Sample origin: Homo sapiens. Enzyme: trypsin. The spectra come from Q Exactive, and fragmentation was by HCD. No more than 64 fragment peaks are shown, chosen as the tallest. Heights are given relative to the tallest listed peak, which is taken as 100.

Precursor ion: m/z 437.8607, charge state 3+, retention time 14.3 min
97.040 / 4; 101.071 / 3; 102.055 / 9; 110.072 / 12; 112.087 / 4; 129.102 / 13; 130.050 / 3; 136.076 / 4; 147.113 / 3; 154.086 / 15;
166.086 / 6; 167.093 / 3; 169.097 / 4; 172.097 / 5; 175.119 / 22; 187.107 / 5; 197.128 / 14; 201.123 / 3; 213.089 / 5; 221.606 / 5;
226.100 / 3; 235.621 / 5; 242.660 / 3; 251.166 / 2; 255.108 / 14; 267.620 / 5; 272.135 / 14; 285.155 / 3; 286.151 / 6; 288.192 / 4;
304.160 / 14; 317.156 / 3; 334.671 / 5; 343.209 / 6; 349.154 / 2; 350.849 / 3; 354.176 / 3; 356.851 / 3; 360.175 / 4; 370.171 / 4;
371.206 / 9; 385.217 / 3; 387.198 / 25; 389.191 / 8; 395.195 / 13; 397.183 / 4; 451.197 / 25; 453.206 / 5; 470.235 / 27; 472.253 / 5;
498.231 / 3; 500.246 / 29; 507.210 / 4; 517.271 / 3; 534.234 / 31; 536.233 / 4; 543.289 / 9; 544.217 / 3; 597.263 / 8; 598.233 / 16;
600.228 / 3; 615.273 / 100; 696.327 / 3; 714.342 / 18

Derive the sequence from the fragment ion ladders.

The precursor sits at m/z 437.8607 with charge 3+, so the neutral mass is 1310.560 Da.

y series, reading in from the C-terminus, initial value water plus a proton (19.018):
y1 175.119: +156.101 = R
y2 304.160: +129.041 = E
y3 451.197: +147.037 = M(+15.99)
y4 598.233: +147.036 = M(+15.99)
Subtracting the last y ion from MH+: 713.33 = an unresolved gap

b series, reading in from the N-terminus, initial value a proton (1.007):
b2 272.135: +271.128 = a mass that would fit D + R
b3 371.206: +99.071 = V
b4 500.246: +129.040 = E
b5 615.273: +115.027 = D
b6 714.342: +99.069 = V

Putting the steps together: [271.128 Da]VEDVM(ox)M(ox)ER. This is not a full sequence.

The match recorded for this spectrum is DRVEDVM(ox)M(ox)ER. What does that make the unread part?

DR accounts for the 271.128 gap (calc. 271.128).
Total: 1310.559 Da calculated, 1310.560 Da from the precursor.

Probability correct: 99%
Peak annotations:
- imm. E, 102.06
- imm. R-NH3, 112.09
- y1, 175.12
- y3^2, 226.10
- b2-NH3, 255.11
- b2, 272.14
- y2-H2O, 286.15
- y2, 304.16
- y5-CH4SO^2, 317.16
- a3, 343.21
- y5^2, 349.15
- b3-NH3, 354.18
- b3, 371.21
- RVE internal, 385.22
- y3-CH4SO, 387.20
- y3, 451.20
- a4, 472.25
- b4, 500.25
- y4-CH4SO, 534.23
- b5-H2O, 597.26
- y4, 598.23
- b5, 615.27
- b6-H2O, 696.33
- b6, 714.34